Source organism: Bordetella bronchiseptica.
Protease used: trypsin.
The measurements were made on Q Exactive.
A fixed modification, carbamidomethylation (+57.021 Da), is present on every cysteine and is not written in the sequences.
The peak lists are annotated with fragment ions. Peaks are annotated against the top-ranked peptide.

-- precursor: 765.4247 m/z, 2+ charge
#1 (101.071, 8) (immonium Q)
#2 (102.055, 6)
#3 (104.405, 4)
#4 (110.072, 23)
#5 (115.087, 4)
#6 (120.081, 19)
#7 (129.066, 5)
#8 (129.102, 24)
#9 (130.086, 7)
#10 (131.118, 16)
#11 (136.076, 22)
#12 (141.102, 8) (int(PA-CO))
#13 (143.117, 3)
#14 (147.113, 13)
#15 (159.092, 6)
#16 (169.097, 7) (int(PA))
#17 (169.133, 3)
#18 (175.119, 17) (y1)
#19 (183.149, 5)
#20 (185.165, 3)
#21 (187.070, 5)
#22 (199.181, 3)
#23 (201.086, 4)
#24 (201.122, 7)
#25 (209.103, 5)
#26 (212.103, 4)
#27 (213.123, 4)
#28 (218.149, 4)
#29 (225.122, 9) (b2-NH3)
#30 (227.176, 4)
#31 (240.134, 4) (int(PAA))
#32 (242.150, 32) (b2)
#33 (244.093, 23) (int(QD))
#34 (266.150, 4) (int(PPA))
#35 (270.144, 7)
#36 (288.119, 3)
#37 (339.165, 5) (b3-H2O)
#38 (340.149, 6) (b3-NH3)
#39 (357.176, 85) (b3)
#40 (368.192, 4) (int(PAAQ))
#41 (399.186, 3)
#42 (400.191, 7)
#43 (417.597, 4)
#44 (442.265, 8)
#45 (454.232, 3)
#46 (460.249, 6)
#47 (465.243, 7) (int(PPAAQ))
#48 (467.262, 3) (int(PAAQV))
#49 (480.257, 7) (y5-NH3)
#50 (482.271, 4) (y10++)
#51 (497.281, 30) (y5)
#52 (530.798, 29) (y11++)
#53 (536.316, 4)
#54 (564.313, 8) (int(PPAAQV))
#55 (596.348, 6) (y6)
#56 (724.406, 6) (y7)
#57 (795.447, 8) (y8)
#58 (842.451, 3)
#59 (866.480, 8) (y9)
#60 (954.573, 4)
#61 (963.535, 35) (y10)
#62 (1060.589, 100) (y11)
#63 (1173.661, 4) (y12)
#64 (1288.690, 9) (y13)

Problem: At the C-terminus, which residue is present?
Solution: Arginine, R.

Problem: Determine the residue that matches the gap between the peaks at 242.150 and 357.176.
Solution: The distance between the peaks is 115.026, which fits the residue mass of aspartate (D), 115.027.

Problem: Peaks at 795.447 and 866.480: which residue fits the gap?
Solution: Between the peaks lies a gap of 71.033, matching alanine (A), for which the residue mass is 71.037.

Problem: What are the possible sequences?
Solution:
1. LQDLPPAAQVPGPAR: secure, 99%

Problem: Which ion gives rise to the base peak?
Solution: m/z 1060.589, ion y11, the last 11 residues (PPAAQVPGPAR), charge 1+.

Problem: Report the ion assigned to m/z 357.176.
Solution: m/z 357.176 is identified as b3, representing the first 3 residues (LQD), charge 1+.

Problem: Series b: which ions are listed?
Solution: b2 and b3.